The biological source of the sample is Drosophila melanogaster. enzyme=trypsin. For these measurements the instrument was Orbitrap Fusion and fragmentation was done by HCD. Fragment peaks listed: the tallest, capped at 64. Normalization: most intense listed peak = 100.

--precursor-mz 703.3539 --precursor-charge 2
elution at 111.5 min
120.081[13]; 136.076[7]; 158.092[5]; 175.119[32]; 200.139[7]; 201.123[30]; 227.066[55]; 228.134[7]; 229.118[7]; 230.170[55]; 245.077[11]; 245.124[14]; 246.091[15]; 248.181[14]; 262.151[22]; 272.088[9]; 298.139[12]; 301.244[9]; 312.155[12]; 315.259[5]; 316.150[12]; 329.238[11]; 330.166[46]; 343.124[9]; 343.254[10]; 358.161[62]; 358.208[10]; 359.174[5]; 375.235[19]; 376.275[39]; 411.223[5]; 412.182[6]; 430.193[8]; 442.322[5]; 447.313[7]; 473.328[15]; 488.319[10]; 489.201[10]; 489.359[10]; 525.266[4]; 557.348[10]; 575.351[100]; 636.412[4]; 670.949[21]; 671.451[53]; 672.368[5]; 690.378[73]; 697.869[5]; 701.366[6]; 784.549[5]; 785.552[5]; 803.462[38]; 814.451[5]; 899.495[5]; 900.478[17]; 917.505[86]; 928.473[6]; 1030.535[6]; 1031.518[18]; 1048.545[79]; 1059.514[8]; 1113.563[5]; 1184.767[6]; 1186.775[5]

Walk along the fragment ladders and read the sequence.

A precursor at m/z 703.3539 with charge 2+ means a neutral mass of 1404.693 Da.

y series (read from the C-terminus; start 19.018, water plus a proton):
y1 175.119: +156.101 = R
y2 262.151: +87.032 = S
y3 375.235: +113.084 = L/I
y4 488.319: +113.084 = L/I
y5 575.351: +87.032 = S
y6 690.378: +115.027 = D
y7 803.462: +113.084 = L/I
y8 917.505: +114.043 = N
y9 1048.545: +131.040 = M
Interval from the last y ion to the full peptide (MH+): 357.16 = a stretch of undetermined residues

With a proton (1.007) as the starting point, the b ladder from the N-terminus reads:
b2 245.077: +244.070 = a gap consistent with D + E, or M(+15.99) + P
b3 358.161: +113.084 = L/I
b4 489.201: +131.040 = M

What the steps support is [244.070 Da]LMNLDSLLSR; they leave the rest open. Each L may be isoleucine.

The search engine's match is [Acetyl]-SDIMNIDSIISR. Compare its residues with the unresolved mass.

Gap 244.070 -> [Acetyl]-SD (244.070)
Total: 1404.692 Da calculated, 1404.693 Da from the precursor.

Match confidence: 99%
Labelled peaks: 575.351 = y5; 917.505 = y8; 1048.545 = y9; 690.378 = y6; 358.161 = b3; 227.066 = b2-H2O; 330.166 = a3; 803.462 = y7; 175.119 = y1; 201.123 = internal SI; 262.151 = y2; 375.235 = y3; 1031.518 = y9-NH3; 900.478 = y8-NH3; 246.091 = internal MN; 245.124 = y2-NH3; 298.139 = internal IDS-H2O; 316.150 = internal IDS; 245.077 = b2; 488.319 = y4; 358.208 = y3-NH3; 489.201 = b4; 430.193 = internal NIDS; 229.118 = internal DI; 228.134 = internal NI; 200.139 = internal NI-CO; 1030.535 = y9-H2O; 359.174 = internal IMN; 672.368 = y6-H2O; 158.092 = y1-NH3; 899.495 = y8-H2O